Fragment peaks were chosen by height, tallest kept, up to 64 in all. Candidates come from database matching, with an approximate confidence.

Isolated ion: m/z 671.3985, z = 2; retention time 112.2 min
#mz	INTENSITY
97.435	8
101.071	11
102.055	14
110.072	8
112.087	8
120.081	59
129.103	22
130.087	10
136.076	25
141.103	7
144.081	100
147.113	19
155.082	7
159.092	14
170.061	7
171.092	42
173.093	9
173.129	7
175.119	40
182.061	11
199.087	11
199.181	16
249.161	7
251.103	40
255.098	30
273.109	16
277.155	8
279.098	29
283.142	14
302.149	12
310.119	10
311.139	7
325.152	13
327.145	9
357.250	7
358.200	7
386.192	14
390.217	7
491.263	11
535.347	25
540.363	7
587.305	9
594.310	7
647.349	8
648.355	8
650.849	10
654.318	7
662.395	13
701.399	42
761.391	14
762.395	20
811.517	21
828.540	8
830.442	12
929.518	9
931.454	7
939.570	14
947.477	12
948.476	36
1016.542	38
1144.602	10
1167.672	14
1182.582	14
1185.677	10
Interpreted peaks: Imm-Q 101.07; Imm-E 102.06; Imm-R-NH3 112.09; y1 175.12; b2-H2O 255.10; b2 273.11; a3 358.20; b3 386.19; y9++ 535.35; y4-NH3 540.36; b6-H2O 654.32; precursor-H2O++ 662.40; y7-NH3 811.52; y7 828.54; y8-NH3 939.57; b10 1167.67
Leading candidate: [Acetyl]-TELQSALLLRR
ID confidence: 0.90
Modified residues: acetylation on the N-terminus
Formula: C58H104N18O18
Protein match: Ubiquitin-conjugating enzyme E2 G1 (Ube2g1, P62254)
Protein's organism: Mus musculus
Observed mass: 1340.782 Da

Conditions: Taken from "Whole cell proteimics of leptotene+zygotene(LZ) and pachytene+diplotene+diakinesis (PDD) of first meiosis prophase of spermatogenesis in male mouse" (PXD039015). Sample: Mus musculus. Enzyme: trypsin. Acquisition details: instrument Q Exactive Plus, fragmentation HCD.